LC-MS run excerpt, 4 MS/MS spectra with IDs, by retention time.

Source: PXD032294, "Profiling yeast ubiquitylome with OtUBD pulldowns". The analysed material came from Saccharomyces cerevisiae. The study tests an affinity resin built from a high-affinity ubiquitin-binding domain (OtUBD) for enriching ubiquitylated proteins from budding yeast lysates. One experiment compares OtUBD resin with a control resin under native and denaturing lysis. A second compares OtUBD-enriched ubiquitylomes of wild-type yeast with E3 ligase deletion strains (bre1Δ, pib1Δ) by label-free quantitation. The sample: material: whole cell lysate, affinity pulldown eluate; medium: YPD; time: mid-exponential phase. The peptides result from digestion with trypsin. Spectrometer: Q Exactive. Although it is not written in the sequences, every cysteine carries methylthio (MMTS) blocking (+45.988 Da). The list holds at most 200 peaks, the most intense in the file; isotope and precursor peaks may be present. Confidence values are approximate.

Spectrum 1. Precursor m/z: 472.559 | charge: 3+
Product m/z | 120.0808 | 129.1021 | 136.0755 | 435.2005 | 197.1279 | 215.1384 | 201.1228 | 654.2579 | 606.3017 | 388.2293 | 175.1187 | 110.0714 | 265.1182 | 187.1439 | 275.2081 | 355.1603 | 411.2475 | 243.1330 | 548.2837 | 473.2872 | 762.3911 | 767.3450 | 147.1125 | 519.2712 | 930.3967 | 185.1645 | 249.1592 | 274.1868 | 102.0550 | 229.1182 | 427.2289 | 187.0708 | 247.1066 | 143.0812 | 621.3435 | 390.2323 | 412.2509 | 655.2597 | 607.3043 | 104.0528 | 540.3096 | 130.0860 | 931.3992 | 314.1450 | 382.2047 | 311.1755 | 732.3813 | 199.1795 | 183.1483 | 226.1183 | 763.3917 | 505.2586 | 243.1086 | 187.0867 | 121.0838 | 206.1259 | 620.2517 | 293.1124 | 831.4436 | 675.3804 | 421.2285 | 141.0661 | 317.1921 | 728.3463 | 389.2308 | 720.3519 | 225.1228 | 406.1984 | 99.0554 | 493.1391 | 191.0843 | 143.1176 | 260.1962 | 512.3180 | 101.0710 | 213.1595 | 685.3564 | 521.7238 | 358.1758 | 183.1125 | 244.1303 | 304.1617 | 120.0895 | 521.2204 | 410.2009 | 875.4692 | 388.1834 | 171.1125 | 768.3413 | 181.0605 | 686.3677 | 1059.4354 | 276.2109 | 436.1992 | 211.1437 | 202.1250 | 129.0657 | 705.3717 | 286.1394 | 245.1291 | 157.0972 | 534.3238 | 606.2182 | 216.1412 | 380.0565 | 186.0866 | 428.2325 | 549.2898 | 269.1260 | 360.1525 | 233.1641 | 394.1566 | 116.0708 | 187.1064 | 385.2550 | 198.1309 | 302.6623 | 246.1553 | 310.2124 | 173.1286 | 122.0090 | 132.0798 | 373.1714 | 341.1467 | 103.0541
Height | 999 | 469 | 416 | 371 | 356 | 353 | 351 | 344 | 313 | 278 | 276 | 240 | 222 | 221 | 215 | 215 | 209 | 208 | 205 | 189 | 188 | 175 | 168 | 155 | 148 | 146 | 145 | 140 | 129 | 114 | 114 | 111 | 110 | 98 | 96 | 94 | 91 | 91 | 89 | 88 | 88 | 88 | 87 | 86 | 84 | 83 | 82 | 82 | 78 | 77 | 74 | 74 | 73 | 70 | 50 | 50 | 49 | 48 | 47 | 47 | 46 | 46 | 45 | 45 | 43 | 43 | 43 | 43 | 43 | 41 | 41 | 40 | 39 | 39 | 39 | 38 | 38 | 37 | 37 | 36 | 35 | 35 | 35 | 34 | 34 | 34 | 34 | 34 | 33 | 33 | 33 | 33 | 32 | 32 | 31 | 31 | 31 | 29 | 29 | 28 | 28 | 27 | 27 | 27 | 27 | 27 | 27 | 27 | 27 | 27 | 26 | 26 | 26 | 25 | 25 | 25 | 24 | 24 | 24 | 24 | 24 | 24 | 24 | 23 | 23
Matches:
- ELIEYLCDDKK with an M+1 precursor [99%]
Peak identities:
- a1, 102.0550
- y1-H2O, 129.1021
- y1-NH3, 130.0860
- Y immonium, 136.0755
- y1, 147.1125
- y3-NH3++, 187.1064
- a2, 215.1384
- a2 isotope, 216.1412
- b2-H2O, 225.1228
- b2, 243.1330
- y4-H2O++, 244.1303
- y2, 275.2081
- y2 isotope, 276.2109
- internal-CDD, 380.0565
- internal-IEY-H2O, 388.1834
- y3, 390.2323
- internal-IEY, 406.1984
- internal-LCDD, 493.1391
- y4, 505.2586
- y8-H2O++, 521.2204
- y8-H2O++ isotope, 521.7238
- y5, 654.2579
- y5 isotope, 655.2597
- y6, 767.3450
- y6 isotope, 768.3413
- y7, 930.3967
- y7 isotope, 931.3992
- y8, 1059.4354

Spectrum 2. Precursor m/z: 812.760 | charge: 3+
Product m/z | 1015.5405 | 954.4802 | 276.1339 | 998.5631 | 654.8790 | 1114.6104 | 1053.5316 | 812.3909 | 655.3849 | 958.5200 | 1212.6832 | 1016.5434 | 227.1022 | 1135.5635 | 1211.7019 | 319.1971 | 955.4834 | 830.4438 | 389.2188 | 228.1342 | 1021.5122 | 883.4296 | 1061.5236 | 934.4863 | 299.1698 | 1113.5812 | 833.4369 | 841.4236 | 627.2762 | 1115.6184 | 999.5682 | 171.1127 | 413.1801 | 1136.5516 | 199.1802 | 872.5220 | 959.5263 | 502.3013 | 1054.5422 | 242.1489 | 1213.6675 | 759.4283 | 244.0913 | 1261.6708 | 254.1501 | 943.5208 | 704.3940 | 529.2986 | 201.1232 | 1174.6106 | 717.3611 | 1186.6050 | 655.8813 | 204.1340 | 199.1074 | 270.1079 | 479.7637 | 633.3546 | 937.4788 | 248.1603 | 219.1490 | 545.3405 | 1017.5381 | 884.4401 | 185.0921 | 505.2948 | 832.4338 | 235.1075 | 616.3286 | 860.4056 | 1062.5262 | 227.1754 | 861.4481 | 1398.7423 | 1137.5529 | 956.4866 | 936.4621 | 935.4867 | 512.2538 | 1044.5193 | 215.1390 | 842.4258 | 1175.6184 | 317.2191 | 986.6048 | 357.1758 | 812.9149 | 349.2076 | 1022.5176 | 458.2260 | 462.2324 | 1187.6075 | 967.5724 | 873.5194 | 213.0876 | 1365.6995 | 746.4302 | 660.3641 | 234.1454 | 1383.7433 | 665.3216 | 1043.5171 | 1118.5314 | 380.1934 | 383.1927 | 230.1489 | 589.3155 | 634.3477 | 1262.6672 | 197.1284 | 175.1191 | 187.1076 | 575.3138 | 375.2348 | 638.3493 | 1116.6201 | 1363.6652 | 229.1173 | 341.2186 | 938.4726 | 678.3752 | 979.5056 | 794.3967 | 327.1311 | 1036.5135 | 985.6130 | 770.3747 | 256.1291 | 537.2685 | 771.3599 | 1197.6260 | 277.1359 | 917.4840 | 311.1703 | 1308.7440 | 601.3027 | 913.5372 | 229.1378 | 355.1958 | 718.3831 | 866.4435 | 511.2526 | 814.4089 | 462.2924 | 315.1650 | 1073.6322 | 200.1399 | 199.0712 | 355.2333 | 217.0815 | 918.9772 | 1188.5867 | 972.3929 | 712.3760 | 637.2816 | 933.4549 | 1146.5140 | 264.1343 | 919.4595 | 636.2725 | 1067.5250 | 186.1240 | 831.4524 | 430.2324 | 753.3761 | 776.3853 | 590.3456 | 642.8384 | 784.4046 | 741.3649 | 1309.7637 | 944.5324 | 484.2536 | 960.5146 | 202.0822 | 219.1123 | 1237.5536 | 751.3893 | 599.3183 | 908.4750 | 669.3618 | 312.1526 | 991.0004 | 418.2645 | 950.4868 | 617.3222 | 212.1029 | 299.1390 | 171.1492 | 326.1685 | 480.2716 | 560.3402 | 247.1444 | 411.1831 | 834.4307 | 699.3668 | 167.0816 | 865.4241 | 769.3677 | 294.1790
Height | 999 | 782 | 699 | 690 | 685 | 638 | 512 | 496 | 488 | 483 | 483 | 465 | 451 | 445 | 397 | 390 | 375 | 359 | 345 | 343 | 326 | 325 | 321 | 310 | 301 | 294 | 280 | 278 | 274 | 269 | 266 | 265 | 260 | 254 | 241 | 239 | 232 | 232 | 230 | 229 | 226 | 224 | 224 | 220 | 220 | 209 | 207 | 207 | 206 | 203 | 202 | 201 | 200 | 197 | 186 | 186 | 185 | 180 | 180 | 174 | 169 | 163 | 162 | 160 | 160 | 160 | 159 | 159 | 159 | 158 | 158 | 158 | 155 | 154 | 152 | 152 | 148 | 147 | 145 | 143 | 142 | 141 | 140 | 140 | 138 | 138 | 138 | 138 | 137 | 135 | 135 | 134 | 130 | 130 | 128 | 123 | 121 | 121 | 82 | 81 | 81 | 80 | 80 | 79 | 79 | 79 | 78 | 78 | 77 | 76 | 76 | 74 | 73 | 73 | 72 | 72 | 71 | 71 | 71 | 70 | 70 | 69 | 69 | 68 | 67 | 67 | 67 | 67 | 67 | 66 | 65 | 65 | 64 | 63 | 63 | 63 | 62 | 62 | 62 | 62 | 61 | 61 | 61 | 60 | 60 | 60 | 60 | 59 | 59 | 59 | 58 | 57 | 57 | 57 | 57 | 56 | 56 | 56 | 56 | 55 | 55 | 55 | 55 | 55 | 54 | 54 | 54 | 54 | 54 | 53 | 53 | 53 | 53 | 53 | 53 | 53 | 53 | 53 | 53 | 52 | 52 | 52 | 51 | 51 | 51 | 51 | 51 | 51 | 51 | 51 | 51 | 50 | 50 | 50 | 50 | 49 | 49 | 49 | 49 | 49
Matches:
- TKDMLQLIQDINSTENQLTTK with an M+2 precursor [90%]
Peak identities:
- b2, 230.1489
- y2, 248.1603
- y3, 349.2076
- y4, 462.2924
- y9++, 511.2526
- y5, 590.3456
- y6, 704.3940
- b6, 717.3611
- y14-NH3++, 794.3967
- b7, 830.4438
- b7 isotope, 831.4524
- y7, 833.4369
- y8, 934.4863
- y8 isotope, 935.4867
- b8, 943.5208
- b8 isotope, 944.5324
- y9, 1021.5122
- y9 isotope, 1022.5176
- b18++, 1043.5171
- y10-NH3, 1118.5314
- y10, 1135.5635
- b10, 1186.6050
- b10 isotope, 1187.6075
- y12, 1363.6652
Another precursor seems to contribute: FQILSQDTQIFVGPDIQSTIGK/3 at m/z 812.43, with y2 204.1340, b2 276.1339, y3 317.2191, b3 389.2188, y4 418.2645, b4 502.3013, y5 505.2948, y6 633.3546, y9 958.5200, y10 1015.5405, b9 1061.5236, y11 1114.6104, b10 1174.6106, y12 1261.6708

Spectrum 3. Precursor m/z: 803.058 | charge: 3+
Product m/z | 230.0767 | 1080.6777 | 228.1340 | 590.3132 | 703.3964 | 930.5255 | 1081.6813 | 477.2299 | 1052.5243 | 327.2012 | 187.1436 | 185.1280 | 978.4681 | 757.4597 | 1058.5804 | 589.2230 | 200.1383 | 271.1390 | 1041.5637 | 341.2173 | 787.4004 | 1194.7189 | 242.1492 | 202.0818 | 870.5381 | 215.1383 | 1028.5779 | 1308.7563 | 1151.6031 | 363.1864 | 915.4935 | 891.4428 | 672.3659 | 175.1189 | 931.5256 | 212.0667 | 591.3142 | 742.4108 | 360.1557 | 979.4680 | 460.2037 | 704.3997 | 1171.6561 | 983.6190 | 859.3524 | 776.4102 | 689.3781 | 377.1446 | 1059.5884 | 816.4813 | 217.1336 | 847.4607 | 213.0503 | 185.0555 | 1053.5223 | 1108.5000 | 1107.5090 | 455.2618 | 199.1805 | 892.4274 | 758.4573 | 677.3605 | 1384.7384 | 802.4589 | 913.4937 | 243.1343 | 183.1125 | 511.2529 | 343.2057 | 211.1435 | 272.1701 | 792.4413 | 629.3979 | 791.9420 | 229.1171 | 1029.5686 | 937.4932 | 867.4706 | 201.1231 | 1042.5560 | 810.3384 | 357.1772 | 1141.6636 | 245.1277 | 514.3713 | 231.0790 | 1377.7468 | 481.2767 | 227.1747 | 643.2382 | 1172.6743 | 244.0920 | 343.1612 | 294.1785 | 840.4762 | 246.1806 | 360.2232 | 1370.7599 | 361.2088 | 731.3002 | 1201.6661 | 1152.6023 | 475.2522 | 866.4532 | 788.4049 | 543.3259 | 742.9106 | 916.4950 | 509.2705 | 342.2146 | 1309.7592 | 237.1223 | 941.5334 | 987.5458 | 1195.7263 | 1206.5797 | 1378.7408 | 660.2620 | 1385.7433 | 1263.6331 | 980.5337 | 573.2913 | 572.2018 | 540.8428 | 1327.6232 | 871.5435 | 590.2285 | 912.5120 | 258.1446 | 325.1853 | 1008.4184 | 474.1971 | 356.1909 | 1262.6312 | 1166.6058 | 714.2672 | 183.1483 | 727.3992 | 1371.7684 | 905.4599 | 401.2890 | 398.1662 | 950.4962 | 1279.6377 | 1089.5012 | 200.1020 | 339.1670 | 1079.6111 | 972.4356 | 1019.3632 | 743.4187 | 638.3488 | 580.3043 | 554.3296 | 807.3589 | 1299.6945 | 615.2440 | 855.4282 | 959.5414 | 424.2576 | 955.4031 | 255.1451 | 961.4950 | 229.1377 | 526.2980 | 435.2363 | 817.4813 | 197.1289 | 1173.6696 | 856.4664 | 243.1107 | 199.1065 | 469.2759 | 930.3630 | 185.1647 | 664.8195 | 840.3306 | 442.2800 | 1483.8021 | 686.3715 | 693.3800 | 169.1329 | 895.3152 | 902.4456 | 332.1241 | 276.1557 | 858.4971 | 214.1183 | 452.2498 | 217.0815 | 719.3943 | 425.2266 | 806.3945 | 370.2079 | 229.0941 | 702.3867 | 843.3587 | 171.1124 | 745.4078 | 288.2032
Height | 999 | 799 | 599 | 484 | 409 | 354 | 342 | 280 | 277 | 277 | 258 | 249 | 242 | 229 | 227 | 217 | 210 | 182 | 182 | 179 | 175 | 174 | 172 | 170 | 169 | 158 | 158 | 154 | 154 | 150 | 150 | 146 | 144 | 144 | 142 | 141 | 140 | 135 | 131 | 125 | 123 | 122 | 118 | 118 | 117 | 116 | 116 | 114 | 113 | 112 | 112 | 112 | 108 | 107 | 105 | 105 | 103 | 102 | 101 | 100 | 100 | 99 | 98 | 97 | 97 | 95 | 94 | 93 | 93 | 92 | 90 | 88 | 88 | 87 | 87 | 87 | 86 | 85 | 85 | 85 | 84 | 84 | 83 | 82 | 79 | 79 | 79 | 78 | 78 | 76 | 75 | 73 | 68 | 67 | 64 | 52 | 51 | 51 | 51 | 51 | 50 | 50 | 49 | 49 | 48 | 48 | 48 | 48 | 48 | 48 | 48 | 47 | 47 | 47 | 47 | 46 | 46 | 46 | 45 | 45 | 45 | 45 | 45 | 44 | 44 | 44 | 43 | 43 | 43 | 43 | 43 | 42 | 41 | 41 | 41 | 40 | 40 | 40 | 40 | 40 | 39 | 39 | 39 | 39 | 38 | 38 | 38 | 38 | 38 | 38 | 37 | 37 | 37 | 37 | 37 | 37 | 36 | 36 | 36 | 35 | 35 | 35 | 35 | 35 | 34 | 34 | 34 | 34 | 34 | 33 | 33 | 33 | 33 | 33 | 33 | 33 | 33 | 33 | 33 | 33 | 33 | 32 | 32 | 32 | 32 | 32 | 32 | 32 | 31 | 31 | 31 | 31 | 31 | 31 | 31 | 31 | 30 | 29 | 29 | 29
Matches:
- DNFPFDNDAAQLQNLIINSEK with an M+1 precursor [98%]
Peak identities:
- a2, 202.0818
- b2-H2O, 212.0667
- b2-NH3, 213.0503
- b2, 230.0767
- b2 isotope, 231.0790
- y2-H2O, 258.1446
- internal-AAQ, 271.1390
- y2, 276.1557
- internal-NLI, 341.2173
- internal-LQN, 356.1909
- internal-PFD, 360.1557
- y3, 363.1864
- internal-QLQ, 370.2079
- b3, 377.1446
- y4-NH3, 460.2037
- internal-LQNL, 469.2759
- b4, 474.1971
- y4, 477.2299
- y5-NH3, 573.2913
- internal-PFDND, 589.2230
- internal-PFDND isotope, 590.2285
- y5, 590.3132
- y5 isotope, 591.3142
- internal-PFDNDA, 660.2620
- y6-NH3, 686.3715
- y6, 703.3964
- y6 isotope, 704.3997
- y7, 816.4813
- y7 isotope, 817.4813
- y8-H2O, 912.5120
- y8-NH3, 913.4937
- y8, 930.5255
- y8 isotope, 931.5256
- b9-NH3, 1019.3632
- y9-NH3, 1041.5637
- y9, 1058.5804
- y9 isotope, 1059.5884
- y10, 1171.6561
- y12, 1370.7599
- y12 isotope, 1371.7684

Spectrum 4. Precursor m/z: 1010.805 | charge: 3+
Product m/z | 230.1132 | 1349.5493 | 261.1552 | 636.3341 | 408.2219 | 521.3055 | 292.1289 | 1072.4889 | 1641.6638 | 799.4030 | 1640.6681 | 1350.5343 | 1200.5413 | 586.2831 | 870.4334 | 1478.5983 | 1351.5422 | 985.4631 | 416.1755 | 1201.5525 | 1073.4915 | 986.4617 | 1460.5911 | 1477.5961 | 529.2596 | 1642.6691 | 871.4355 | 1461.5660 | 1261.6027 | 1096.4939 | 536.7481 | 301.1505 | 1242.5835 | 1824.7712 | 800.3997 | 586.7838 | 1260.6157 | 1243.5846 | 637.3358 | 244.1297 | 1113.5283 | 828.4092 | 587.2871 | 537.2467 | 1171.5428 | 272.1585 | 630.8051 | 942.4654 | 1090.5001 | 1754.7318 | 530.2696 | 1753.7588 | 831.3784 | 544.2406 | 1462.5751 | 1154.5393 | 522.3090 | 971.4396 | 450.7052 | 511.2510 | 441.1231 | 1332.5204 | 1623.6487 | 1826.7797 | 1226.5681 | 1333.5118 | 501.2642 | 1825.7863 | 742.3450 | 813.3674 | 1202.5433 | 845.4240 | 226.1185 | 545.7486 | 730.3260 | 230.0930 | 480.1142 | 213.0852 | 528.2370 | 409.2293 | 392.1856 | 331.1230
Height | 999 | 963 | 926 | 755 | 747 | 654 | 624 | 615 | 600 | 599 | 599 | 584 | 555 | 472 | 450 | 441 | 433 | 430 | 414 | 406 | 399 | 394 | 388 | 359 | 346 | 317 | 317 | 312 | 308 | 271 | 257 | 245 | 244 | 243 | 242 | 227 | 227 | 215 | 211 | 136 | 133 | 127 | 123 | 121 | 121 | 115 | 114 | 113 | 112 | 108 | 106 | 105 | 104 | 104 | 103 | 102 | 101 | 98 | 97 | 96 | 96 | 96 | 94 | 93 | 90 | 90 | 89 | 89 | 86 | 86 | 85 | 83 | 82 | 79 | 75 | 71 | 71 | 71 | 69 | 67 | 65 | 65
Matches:
- TQADISNTSATVAIYQCSQQAYDLFDK with an M+3 precursor [85%]
Peak identities:
- b2-NH3, 213.0852
- b2, 230.1132
- y2-H2O, 244.1297
- internal-ATV, 272.1585
- b3, 301.1505
- y3-NH3, 392.1856
- b4, 416.1755
- internal-YQC, 441.1231
- a5, 501.2642
- b5-H2O, 511.2510
- b5, 529.2596
- b7, 730.3260
- b8-H2O, 813.3674
- b8, 831.3784
- b10-H2O, 971.4396
- b11-H2O, 1072.4889
- b11-H2O isotope, 1073.4915
- b11, 1090.5001
- b12-H2O, 1171.5428
- b13-H2O, 1242.5835
- b13-H2O isotope, 1243.5846
- b13, 1260.6157